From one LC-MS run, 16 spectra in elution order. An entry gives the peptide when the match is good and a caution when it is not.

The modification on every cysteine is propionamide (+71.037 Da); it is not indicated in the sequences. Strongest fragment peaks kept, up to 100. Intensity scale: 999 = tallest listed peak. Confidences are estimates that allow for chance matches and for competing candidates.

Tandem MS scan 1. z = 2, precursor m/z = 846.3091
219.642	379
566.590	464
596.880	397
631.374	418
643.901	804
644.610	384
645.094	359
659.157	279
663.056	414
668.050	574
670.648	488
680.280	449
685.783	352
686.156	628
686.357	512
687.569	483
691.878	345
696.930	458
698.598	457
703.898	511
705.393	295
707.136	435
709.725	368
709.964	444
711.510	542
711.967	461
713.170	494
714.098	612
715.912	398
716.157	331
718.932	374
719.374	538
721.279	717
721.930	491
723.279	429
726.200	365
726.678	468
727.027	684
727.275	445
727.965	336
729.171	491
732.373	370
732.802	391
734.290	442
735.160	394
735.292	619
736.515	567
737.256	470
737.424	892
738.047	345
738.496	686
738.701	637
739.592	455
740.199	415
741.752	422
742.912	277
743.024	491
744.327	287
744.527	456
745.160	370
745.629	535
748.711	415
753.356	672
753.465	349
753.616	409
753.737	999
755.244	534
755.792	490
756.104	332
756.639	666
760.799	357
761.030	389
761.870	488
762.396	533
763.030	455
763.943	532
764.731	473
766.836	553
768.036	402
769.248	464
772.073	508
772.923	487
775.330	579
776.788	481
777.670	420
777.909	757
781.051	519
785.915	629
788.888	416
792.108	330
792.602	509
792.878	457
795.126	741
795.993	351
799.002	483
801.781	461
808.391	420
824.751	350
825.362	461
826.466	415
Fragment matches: no ion series assigned
Candidate: no reliable match

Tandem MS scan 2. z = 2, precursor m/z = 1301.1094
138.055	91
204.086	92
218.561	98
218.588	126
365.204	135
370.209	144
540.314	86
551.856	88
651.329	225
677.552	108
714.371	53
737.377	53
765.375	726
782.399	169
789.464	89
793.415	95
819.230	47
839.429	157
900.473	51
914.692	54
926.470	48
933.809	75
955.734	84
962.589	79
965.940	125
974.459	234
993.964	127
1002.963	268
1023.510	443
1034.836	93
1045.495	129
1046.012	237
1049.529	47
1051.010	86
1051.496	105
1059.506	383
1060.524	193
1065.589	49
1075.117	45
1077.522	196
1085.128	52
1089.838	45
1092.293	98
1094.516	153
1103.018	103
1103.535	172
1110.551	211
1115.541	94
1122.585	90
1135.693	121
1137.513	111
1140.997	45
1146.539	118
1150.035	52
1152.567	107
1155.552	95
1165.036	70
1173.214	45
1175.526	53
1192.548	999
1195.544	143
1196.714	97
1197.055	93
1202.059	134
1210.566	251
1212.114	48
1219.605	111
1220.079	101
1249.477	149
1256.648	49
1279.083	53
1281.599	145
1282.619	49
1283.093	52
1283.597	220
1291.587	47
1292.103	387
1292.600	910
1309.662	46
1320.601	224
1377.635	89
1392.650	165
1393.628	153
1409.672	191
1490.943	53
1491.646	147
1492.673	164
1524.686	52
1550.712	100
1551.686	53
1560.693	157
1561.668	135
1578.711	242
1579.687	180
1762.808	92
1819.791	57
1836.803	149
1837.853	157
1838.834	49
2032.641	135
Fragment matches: no ion series assigned
Candidate: none found

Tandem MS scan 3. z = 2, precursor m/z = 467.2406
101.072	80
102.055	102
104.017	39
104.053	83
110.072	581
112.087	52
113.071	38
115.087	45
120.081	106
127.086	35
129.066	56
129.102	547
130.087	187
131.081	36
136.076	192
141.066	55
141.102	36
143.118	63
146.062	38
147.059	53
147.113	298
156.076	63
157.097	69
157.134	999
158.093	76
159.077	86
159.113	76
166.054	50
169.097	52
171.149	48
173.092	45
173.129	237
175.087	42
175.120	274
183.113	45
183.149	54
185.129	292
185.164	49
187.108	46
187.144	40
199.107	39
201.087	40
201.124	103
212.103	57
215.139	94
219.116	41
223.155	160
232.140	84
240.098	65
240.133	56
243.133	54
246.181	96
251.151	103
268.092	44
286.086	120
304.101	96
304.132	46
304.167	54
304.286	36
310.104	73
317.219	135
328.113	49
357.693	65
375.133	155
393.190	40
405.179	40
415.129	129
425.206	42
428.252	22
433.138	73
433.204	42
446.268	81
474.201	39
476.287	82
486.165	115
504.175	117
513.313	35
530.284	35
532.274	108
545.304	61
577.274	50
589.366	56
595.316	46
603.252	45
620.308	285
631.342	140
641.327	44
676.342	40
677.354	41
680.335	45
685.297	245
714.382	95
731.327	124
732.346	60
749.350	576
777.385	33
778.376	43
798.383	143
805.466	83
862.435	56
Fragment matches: no ion series assigned
Candidate: unidentified

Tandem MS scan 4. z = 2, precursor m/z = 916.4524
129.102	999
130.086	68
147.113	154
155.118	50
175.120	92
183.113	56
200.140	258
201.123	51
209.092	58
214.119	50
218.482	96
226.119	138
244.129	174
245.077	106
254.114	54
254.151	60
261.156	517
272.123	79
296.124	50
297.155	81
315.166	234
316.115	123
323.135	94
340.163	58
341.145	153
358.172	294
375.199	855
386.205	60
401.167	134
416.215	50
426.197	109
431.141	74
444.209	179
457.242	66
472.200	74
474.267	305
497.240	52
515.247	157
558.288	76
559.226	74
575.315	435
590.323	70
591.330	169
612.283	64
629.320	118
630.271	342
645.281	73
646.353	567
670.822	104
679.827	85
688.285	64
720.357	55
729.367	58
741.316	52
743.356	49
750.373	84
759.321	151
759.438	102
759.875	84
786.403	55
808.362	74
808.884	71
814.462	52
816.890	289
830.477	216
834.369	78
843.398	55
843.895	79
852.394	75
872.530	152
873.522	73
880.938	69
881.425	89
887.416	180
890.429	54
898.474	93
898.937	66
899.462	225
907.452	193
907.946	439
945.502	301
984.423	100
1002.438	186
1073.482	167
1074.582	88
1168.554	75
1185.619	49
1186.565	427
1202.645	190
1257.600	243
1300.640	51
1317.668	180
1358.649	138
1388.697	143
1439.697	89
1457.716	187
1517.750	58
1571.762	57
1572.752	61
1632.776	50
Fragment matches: 147.113 [y1] | 261.156 [y2] | 375.199 [y3] | 474.267 [y4] | 575.315 [y5] | 646.353 [y6] | 759.438 [y7] | 830.477 [y8] | 945.502 [y9] | 1202.645 [y11] | 1317.668 [y12] | 1388.697 [y13] | 1517.750 [y14] | 1632.776 [y15] | 816.890 [y15^2] | 880.938 [y16^2] | 200.140 [b2] | 315.166 [b3] | 444.209 [b4] | 515.247 [b5] | 630.271 [b6] | 759.321 [b7] | 887.416 [b8] | 1002.438 [b9] | 1073.482 [b10] | 1186.565 [b11] | 1257.600 [b12] | 1358.649 [b13] | 679.827 [b13^2] | 1457.716 [b14] | 729.367 [b14^2] | 1571.762 [b15] | 843.398 [b16^2] | 129.102 [y1-18] | 130.086 [y1-17] | 244.129 [y2-17] | 358.172 [y3-17] | 457.242 [y4-17] | 558.288 [y5-17] | 629.320 [y6-17] | 1185.619 [y11-17] | 1300.640 [y12-17] | 750.373 [y14-18^2] | 183.113 [b2-17] | 297.155 [b3-18] | 426.197 [b4-18] | 497.240 [b5-18] | 741.316 [b7-18] | 984.423 [b9-18] | 1168.554 [b11-18] | 670.822 [b13-18^2] | 1439.697 [b14-18] | 720.357 [b14-18^2] | 416.215 [a4] | 907.452 [precursor-18^2] | 907.946 [precursor-17^2] | 201.123 [TV internal] | 214.119 [VN internal] | 245.077 [DE internal] | 316.115 [DEA internal] | 386.205 [ATVN internal] | 431.141 [DEAD internal] | 843.895 [b16^2 13C] | 1572.752 [b15 13C]
Candidate: AKDEADEKDAIATVNNK, 0.90
Mods: none | Monoisotopic mass: 1830.8959 Da | Precursor error: -3.1 ppm | Matched intensity: 79% | Bond coverage: 16 of 16 | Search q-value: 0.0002

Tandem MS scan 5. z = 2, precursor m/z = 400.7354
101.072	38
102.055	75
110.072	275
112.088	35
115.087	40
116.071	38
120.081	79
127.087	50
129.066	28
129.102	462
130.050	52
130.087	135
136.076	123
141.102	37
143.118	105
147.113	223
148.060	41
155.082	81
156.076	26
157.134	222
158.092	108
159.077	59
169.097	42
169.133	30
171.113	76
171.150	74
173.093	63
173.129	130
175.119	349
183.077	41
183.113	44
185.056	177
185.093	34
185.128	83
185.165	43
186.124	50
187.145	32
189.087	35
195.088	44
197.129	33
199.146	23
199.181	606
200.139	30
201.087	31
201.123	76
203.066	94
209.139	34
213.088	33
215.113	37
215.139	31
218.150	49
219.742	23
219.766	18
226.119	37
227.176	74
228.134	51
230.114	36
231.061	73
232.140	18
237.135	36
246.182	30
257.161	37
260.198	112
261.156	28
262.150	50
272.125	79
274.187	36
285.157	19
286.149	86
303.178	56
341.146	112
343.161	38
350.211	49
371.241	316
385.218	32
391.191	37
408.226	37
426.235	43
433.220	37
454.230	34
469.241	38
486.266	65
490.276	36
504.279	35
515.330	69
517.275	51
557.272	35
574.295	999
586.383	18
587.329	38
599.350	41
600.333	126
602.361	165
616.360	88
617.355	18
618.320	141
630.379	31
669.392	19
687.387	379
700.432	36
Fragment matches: 175.119 [y1] | 274.187 [y2] | 350.211 [y7^2] | 159.077 [b2] | 230.114 [b3] | 426.235 [b5] | 158.092 [y1-17] | 257.161 [y2-17] | 228.134 [y4-17^2] | 408.226 [b5-18] | 112.088 [R-17 immonium]
Candidate: TGAVPTVR, 0.65; anything else, 0.35

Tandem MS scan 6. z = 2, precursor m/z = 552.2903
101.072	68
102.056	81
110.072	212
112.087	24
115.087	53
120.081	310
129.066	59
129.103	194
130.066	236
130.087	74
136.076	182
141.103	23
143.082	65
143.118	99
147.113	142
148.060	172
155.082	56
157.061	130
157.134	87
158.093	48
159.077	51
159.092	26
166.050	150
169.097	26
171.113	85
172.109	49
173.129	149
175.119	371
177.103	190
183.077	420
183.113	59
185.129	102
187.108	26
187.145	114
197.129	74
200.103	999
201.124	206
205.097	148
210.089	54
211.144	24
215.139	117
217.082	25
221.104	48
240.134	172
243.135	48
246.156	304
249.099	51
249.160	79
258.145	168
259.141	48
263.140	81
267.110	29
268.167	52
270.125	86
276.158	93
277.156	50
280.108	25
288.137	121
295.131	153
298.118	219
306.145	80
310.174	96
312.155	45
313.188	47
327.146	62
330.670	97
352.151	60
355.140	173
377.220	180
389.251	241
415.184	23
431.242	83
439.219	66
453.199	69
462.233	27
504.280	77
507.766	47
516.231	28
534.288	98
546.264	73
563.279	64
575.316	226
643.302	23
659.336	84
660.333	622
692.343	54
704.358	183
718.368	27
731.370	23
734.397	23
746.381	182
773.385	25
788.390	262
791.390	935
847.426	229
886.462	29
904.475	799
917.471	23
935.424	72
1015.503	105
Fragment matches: 175.119 [y1] | 389.251 [y3] | 504.280 [y4] | 575.316 [y5] | 704.358 [y6] | 791.390 [y7] | 904.475 [y8] | 200.103 [b2] | 313.188 [b3] | 158.093 [y1-17] | 259.141 [y2-17] | 773.385 [y7-18] | 886.462 [y8-18] | 1015.503 [y9-17] | 507.766 [y9-18^2] | 183.077 [b2-17] | 172.109 [a2] | 101.072 [Q immonium] | 102.056 [E immonium] | 112.087 [R-17 immonium]
Candidate: AQISEADITR, 0.99
Mods: none | Monoisotopic mass: 1102.5619 Da | Precursor error: +3.8 ppm | Matched intensity: 36% | Bond coverage: 7 of 9 | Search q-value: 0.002

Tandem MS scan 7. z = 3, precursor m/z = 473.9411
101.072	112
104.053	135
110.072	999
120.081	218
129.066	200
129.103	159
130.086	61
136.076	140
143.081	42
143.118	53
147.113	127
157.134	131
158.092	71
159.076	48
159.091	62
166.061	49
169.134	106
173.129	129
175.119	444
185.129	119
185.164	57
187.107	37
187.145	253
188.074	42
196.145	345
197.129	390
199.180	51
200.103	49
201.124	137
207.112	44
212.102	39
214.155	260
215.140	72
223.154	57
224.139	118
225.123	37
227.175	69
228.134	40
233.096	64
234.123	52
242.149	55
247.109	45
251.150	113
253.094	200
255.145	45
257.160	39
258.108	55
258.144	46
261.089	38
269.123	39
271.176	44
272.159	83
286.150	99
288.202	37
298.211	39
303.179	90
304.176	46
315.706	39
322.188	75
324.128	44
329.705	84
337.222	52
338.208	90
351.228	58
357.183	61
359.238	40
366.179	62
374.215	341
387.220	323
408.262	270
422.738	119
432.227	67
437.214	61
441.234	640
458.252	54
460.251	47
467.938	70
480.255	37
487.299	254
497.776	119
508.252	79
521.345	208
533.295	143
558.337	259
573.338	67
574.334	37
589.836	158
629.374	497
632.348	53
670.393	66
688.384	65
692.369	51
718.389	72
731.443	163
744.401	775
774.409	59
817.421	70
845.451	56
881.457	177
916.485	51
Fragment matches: no ion series assigned
Candidate: unassigned

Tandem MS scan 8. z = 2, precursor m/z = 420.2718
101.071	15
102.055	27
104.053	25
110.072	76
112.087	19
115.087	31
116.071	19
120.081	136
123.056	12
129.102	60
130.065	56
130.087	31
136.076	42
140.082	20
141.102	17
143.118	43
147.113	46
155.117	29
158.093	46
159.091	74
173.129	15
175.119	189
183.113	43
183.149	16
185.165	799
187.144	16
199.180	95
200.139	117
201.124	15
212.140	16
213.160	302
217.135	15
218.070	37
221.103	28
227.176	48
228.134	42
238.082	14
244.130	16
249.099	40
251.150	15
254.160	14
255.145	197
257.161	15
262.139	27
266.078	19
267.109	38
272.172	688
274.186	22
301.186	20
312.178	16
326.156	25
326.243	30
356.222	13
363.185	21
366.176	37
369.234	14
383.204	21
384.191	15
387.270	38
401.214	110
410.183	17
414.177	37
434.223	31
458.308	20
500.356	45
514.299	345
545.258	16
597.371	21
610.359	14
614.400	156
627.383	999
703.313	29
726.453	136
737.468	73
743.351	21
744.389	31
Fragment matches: 175.119 [y1] | 514.299 [y4] | 627.383 [y5] | 726.453 [y6] | 213.160 [b2] | 326.243 [b3] | 158.093 [y1-17] | 610.359 [y5-17] | 185.165 [a2] | 102.055 [E immonium] | 112.087 [R-17 immonium]
Candidate: LVIEPIR, 0.15; IVLEPIR, 0.15; anything else, 0.70
The sequence fits with Ile and with Leu.

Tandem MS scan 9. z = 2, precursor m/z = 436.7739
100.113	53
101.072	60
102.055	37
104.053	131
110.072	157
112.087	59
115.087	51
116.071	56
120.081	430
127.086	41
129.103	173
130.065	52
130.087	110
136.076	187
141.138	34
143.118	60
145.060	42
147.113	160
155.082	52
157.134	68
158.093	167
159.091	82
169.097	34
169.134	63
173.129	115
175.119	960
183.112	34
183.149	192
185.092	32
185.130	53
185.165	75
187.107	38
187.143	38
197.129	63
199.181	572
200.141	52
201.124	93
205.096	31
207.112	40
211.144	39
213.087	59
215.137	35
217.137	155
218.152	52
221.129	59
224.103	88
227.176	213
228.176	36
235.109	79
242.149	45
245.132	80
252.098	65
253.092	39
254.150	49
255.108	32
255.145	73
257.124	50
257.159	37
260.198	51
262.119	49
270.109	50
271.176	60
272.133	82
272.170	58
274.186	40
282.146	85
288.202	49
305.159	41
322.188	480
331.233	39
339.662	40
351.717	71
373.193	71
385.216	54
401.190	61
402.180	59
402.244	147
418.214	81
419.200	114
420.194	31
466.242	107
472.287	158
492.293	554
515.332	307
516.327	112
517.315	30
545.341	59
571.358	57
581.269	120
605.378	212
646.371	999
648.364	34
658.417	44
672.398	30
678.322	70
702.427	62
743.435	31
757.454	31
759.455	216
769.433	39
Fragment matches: 175.119 [y1] | 288.202 [y2] | 515.332 [y4] | 646.371 [y5] | 759.455 [y6] | 227.176 [b2] | 158.093 [y1-17] | 271.176 [y2-17] | 199.181 [a2] | 104.053 [M immonium] | 112.087 [R-17 immonium] | 228.176 [b2 13C]
Candidate: ILMNLLR, 0.65; anything else, 0.35

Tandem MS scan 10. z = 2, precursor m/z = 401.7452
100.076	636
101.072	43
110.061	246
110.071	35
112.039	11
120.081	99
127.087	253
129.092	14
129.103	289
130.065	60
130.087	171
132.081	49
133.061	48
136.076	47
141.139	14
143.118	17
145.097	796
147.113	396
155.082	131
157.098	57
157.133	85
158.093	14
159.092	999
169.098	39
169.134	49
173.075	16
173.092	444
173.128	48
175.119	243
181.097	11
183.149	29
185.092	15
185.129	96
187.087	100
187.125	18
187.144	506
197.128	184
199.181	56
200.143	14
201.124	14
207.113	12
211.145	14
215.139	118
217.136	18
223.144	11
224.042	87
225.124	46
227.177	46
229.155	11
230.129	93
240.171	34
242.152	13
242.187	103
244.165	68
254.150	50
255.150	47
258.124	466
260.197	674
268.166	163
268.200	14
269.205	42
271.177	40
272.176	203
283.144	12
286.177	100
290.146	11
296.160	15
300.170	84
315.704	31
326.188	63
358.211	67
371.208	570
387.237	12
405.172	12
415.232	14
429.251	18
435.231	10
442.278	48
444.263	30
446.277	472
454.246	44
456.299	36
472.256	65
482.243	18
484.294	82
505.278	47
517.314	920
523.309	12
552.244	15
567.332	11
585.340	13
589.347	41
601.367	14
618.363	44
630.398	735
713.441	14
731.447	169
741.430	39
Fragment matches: 147.113 [y1] | 260.197 [y2] | 446.277 [y3] | 517.314 [y4] | 630.398 [y5] | 315.704 [y5^2] | 731.447 [y6] | 173.092 [b2] | 286.177 [b3] | 129.103 [y1-18] | 130.087 [y1-17] | 242.187 [y2-18] | 429.251 [y3-17] | 713.441 [y6-18] | 155.082 [b2-18] | 268.166 [b3-18] | 145.097 [a2] | 157.133 [LA-28 internal] | 185.129 [LA internal] | 187.144 [TL-28 internal] | 197.128 [TL-18 internal] | 215.139 [TL internal] | 230.129 [AW-28 internal] | 258.124 [AW internal] | 272.176 [WL-28 internal] | 300.170 [WL internal] | 371.208 [LAW internal] | 472.256 [TLAW internal] | 484.294 [LAWL internal] | 159.092 [W immonium]
Candidate: ATLAWLK, 0.95
Mods: none | Monoisotopic mass: 801.4749 Da | Precursor error: +1.2 ppm | Matched intensity: 73% | Bond coverage: 6 of 6 | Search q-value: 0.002

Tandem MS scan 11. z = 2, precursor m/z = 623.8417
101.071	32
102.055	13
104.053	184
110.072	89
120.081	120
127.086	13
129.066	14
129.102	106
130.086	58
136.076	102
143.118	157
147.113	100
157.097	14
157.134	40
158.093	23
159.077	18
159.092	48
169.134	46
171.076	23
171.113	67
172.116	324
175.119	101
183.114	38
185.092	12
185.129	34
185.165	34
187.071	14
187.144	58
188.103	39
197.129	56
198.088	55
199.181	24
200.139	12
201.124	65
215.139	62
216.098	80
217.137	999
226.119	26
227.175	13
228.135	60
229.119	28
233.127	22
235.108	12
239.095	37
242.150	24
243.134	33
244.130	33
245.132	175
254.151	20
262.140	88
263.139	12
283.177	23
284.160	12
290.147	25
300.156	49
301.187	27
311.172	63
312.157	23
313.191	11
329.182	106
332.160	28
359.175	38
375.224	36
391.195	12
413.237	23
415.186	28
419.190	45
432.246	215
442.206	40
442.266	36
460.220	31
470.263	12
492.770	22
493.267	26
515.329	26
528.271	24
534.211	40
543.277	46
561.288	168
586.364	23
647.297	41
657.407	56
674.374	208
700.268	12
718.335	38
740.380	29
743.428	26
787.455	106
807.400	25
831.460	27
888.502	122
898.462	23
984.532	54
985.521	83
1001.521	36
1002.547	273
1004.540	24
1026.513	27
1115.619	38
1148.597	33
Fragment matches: no ion series assigned
Candidate: not identified

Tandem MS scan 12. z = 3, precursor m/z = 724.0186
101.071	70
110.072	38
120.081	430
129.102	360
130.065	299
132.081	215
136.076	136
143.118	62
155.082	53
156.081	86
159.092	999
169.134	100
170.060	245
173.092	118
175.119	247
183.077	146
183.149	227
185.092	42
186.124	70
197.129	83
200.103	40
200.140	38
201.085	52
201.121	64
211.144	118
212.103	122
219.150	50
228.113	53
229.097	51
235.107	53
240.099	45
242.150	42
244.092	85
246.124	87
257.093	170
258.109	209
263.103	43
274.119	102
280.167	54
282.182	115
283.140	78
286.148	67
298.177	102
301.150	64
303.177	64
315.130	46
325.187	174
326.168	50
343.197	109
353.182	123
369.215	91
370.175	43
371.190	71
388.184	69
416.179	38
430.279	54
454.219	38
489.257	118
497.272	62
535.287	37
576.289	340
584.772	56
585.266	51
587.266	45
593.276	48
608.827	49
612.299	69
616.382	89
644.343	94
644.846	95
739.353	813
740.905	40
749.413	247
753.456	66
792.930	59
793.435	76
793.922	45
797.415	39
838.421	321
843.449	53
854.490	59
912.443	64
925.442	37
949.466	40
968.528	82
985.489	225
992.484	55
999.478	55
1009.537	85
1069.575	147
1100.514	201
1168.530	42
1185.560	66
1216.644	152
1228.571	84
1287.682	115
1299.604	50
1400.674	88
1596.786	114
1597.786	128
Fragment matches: no ion series assigned
Candidate: unassigned
A peptide near this m/z would explain some peaks: EAGLLTSPIAFTNTHSVGVVR (3+), giving 175.119 [y1] | 201.085 [b2] | 258.109 [b3] | 371.190 [b4] | 430.279 [y4] | 616.382 [y6] | 854.490 [y8] | 968.528 [y9] | 1069.575 [y10] | 1216.644 [y11] | 1287.682 [y12]

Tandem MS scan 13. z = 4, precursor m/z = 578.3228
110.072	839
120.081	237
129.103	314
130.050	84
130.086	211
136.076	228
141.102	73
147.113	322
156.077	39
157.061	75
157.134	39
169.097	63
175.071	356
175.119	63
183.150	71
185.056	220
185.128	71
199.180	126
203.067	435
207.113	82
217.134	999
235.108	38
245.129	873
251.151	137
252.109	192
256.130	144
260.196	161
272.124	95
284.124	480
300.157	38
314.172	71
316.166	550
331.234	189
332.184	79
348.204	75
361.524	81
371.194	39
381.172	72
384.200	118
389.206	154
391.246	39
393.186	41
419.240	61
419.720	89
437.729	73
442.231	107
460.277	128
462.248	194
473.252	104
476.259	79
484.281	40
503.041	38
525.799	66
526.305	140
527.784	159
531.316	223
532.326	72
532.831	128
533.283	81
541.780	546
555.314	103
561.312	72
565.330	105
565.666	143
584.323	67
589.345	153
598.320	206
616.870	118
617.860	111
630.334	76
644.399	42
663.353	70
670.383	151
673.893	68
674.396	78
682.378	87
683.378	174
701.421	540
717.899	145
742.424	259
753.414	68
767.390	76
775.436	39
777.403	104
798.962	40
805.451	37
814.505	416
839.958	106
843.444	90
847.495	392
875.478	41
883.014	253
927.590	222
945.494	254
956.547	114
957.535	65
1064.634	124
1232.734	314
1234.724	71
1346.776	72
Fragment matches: 147.113 [y1] | 260.196 [y2] | 331.234 [y3] | 460.277 [y4] | 531.316 [y5] | 644.399 [y6] | 701.421 [y7] | 814.505 [y8] | 927.590 [y9] | 1064.634 [y10] | 532.831 [y10^2] | 1232.734 [y12] | 616.870 [y12^2] | 1346.776 [y13] | 673.893 [y13^2] | 742.424 [y14^2] | 798.962 [y15^2] | 847.495 [y16^2] | 565.330 [y16^3] | 883.014 [y17^2] | 956.547 [y18^2] | 670.383 [y19^3] | 503.041 [y19^4] | 203.067 [b2] | 129.103 [y1-18] | 130.086 [y1-17] | 185.056 [b2-18] | 284.124 [b3-18] | 381.172 [b4-18] | 175.071 [a2] | 141.102 [AP-28 internal] | 157.134 [IA-28 internal] | 169.097 [AP internal] | 185.128 [IA internal] | 217.134 [PF-28 internal] | 245.129 [PF internal] | 251.151 [LH internal] | 252.109 [HN internal] | 272.124 [AEA internal] | 314.172 [IAE internal] | 316.166 [PFA internal] | 348.204 [PLH internal] | 371.194 [GIAE internal] | 419.240 [APLH internal] | 462.248 [PLHN internal] | 526.305 [PFAPL internal] | 532.326 [PAHLI internal] | 589.345 [PAHLIG internal] | 630.334 [PLHNPA internal] | 110.072 [H immonium] | 120.081 [F immonium] | 565.666 [y16^3 13C] | 674.396 [y13^2 13C]
Candidate: DSVPFAPLHNPAHLIGIAEALK, 0.99
Mods: none | Monoisotopic mass: 2309.2532 Da | Precursor error: +3.8 ppm | Matched intensity: 71% | Bond coverage: 19 of 21 | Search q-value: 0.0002

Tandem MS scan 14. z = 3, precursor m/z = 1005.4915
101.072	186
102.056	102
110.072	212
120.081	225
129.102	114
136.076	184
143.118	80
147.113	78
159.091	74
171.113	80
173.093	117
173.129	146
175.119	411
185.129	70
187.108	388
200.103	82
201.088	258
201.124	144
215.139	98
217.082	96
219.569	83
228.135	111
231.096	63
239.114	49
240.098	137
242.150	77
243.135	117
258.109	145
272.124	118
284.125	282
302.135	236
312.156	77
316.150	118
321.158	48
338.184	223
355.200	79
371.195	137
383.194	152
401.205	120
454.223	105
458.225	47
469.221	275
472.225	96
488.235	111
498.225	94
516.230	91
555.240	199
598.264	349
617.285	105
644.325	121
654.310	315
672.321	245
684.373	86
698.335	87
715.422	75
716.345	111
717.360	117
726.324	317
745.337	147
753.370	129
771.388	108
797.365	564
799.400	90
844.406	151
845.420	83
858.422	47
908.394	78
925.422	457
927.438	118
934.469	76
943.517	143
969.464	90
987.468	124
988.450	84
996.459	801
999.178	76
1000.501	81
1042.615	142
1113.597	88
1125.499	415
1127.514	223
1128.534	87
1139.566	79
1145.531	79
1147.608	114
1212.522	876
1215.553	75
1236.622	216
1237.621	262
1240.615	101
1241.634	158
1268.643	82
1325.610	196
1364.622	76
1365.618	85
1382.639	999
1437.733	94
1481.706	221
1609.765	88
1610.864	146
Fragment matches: no ion series assigned
Candidate: no confident match

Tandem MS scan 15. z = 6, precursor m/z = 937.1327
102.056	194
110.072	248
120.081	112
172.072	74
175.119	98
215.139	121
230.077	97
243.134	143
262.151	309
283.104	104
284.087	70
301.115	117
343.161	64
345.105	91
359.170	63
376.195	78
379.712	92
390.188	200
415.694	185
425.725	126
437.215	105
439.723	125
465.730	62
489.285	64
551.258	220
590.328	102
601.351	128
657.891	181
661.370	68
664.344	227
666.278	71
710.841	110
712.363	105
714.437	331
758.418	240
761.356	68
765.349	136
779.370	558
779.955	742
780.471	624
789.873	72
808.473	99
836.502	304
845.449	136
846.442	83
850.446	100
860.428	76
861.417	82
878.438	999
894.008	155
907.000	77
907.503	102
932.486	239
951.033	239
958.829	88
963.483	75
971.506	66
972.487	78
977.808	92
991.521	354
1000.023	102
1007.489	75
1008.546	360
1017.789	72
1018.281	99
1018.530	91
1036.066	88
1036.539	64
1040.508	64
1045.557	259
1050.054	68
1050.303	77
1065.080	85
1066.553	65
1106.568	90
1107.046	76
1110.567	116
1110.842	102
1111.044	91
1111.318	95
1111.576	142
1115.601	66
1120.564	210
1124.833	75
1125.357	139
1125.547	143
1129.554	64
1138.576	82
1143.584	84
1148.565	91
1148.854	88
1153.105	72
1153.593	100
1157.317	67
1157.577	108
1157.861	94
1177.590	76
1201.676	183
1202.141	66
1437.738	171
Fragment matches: no ion series assigned
Candidate: none found

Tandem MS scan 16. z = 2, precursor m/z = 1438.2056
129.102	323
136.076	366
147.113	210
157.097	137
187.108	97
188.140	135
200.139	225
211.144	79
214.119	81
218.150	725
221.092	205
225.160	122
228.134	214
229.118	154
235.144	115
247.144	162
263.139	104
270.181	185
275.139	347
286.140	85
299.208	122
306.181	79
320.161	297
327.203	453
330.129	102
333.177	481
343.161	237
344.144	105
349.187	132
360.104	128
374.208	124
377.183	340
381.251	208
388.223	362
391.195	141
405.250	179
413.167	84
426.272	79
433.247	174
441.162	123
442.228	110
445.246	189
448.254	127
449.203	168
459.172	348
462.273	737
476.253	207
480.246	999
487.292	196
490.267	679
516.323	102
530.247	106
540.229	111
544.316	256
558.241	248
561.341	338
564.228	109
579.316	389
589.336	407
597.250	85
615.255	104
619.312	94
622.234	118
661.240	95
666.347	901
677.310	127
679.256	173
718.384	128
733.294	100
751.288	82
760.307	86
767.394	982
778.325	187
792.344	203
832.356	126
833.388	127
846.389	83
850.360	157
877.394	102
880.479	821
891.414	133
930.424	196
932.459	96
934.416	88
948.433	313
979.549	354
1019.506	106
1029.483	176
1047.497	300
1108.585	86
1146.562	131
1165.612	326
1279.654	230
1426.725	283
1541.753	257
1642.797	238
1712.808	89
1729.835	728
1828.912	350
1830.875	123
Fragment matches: 147.113 [y1] | 218.150 [y2] | 333.177 [y3] | 480.246 [y4] | 579.316 [y5] | 666.347 [y6] | 767.394 [y7] | 880.479 [y8] | 979.549 [y9] | 1108.585 [y10] | 1165.612 [y11] | 1279.654 [y12] | 1426.725 [y13] | 1541.753 [y14] | 1642.797 [y15] | 1729.835 [y16] | 1828.912 [y17] | 157.097 [b2] | 270.181 [b3] | 327.203 [b4] | 490.267 [b5] | 589.336 [b6] | 718.384 [b7] | 948.433 [b9] | 1047.497 [b10] | 1146.562 [b11] | 200.139 [y2-18] | 1712.808 [y16-17] | 930.424 [b9-18] | 1029.483 [b10-18] | 129.102 [a2] | 299.208 [a4] | 462.273 [a5] | 561.341 [a6] | 1019.506 [a10] | 187.108 [VS internal] | 221.092 [GY internal] | 229.118 [VE internal] | 235.144 [YV-28 internal] | 247.144 [VF internal] | 263.139 [YV internal] | 286.140 [GEV internal] | 320.161 [GYV internal] | 330.129 [DDV internal] | 344.144 [VED internal] | 360.104 [EDD internal] | 433.247 [VLGY internal] | 449.203 [GYVE internal] | 459.172 [VEDD internal] | 136.076 [Y immonium]
Candidate: GVLGYVEDDVVSTDFNGEVLTSVFDAK, 0.99
Mods: none | Monoisotopic mass: 2874.3811 Da | Precursor error: +5.4 ppm | Matched intensity: 69% | Bond coverage: 24 of 26 | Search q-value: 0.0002

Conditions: Protein cleavage by trypsin. The experiment used Q Exactive as its mass spectrometer.